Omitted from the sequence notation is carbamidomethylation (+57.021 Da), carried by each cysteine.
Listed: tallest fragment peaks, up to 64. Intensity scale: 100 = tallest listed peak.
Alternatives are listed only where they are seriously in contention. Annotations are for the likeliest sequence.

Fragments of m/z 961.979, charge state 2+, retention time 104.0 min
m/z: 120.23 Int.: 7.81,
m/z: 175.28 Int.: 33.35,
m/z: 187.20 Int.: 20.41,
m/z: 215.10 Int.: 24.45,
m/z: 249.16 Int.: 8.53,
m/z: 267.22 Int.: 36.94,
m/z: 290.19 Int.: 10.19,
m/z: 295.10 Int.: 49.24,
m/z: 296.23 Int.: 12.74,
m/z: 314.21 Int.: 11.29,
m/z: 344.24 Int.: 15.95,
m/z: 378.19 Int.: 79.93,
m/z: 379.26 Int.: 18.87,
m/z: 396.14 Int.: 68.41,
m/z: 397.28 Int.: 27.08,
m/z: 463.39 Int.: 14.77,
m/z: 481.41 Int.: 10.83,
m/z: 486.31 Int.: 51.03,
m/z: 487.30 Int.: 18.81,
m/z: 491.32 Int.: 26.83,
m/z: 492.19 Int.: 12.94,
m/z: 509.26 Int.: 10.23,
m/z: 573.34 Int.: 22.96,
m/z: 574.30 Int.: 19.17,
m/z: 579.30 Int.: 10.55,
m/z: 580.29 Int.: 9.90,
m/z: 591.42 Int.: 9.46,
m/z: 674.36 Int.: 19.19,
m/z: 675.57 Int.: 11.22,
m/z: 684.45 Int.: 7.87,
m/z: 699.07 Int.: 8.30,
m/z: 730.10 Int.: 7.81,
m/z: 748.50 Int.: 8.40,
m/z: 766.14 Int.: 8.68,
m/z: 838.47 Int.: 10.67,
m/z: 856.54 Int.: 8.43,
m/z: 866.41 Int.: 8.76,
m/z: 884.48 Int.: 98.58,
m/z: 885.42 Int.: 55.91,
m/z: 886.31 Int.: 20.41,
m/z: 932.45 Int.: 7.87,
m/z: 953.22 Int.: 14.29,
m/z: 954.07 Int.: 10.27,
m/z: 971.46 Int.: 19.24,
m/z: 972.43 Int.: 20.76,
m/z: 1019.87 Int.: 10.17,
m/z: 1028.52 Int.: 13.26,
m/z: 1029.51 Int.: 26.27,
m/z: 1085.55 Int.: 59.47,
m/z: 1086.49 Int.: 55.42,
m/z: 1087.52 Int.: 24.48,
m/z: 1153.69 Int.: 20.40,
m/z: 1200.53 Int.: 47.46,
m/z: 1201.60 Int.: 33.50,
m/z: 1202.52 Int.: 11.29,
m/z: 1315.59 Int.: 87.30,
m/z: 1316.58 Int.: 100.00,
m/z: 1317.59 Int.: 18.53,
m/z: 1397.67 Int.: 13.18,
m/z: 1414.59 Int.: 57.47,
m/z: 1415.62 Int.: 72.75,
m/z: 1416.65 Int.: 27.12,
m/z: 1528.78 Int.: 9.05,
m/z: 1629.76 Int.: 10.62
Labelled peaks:
175.28 → y1 +R
290.19 → y2 +D
486.31 → y4 +PV
573.34 → y5 +S
674.36 → y6 +T
884.48 → y8 +PL
971.46 → y9 +S
1028.52 → y10 +G
1085.55 → y11 +G
1200.53 → y12 +D
1315.59 → y13 +D
1414.59 → y14 +V
295.10 → b2 +FF
396.14 → b3 +T
509.26 → b4 +I
838.47 → b7 +VDD
866.41 → y8-18
1397.67 → y14-17
378.19 → b3-18
491.32 → b4-18
267.22 → a2
953.22 → prec-18^2
379.26 → b3-18 M+1
487.30 → y4 M+1
885.42 → y8 M+1
1201.60 → y12 M+1
Best hit: FFTIVDDGGSPLTSPVDR, probability 0.99
Theoretical neutral mass: 1921.9422 Da
Explained intensity: 57%
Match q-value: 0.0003
Protein match: Fatty-acid amide hydrolase 2-B (faah2b, Q05AM4)
Organism: Danio rerio
Precursor neutral mass: 1921.943 Da
Residues whose order the peaks leave open: P11-L12, P15-V16

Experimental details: The material is from Danio rerio. Conditions of this sample: material: extracellular vesicles. Digestion: trypsin. The measurements used LTQ Orbitrap as the mass spectrometer and HCD for fragmentation. The fragment scans are low resolution (about ±0.5 m/z).